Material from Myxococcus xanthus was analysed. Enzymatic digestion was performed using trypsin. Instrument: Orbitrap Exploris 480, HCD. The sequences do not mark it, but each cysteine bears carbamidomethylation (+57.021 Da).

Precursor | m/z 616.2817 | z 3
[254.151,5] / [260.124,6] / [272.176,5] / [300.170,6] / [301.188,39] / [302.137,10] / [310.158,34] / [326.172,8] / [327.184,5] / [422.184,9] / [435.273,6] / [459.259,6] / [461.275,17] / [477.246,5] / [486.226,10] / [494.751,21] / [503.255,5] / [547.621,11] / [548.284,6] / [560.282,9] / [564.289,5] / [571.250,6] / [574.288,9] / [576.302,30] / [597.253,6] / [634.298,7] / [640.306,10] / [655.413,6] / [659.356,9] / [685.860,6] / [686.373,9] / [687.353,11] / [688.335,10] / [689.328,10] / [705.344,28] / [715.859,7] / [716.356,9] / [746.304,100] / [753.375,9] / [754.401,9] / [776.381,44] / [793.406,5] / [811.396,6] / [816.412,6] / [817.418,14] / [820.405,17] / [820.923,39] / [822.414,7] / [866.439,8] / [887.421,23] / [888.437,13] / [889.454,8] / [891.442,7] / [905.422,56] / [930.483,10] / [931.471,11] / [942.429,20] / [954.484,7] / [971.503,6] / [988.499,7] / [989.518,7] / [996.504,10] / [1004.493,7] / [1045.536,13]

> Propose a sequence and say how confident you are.
K(bio)MEMPVEAEDGGTVK
Posterior probability: 90%

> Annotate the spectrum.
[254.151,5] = unknown / [260.124,6] = unknown / [272.176,5] = unknown / [300.170,6] = unknown / [301.188,39] = unknown / [302.137,10] = unknown / [310.158,34] = unknown / [326.172,8] = int. PVE / [327.184,5] = a1 / [422.184,9] = b5(2+) / [435.273,6] = unknown / [459.259,6] = unknown / [461.275,17] = y5 / [477.246,5] = unknown / [486.226,10] = b2 / [494.751,21] = unknown / [503.255,5] = unknown / [547.621,11] = unknown / [548.284,6] = unknown / [560.282,9] = unknown / [564.289,5] = unknown / [571.250,6] = unknown / [574.288,9] = unknown / [576.302,30] = y6 / [597.253,6] = b3-H2O / [634.298,7] = unknown / [640.306,10] = unknown / [655.413,6] = unknown / [659.356,9] = unknown / [685.860,6] = unknown / [686.373,9] = unknown / [687.353,11] = unknown / [688.335,10] = unknown / [689.328,10] = unknown / [705.344,28] = y7 / [715.859,7] = unknown / [716.356,9] = unknown / [746.304,100] = b4 / [753.375,9] = unknown / [754.401,9] = unknown / [776.381,44] = y8 / [793.406,5] = unknown / [811.396,6] = unknown / [816.412,6] = unknown / [817.418,14] = unknown / [820.405,17] = unknown / [820.923,39] = unknown / [822.414,7] = unknown / [866.439,8] = unknown / [887.421,23] = y9-H2O / [888.437,13] = unknown / [889.454,8] = unknown / [891.442,7] = unknown / [905.422,56] = y9 / [930.483,10] = unknown / [931.471,11] = unknown / [942.429,20] = b6 / [954.484,7] = unknown / [971.503,6] = unknown / [988.499,7] = unknown / [989.518,7] = unknown / [996.504,10] = unknown / [1004.493,7] = y10 / [1045.536,13] = unknown

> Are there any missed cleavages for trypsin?
None were missed.

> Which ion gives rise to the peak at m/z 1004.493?
It is y10 at m/z 1004.493: the last 10 residues (VEAEDGGTVK), charge 1+.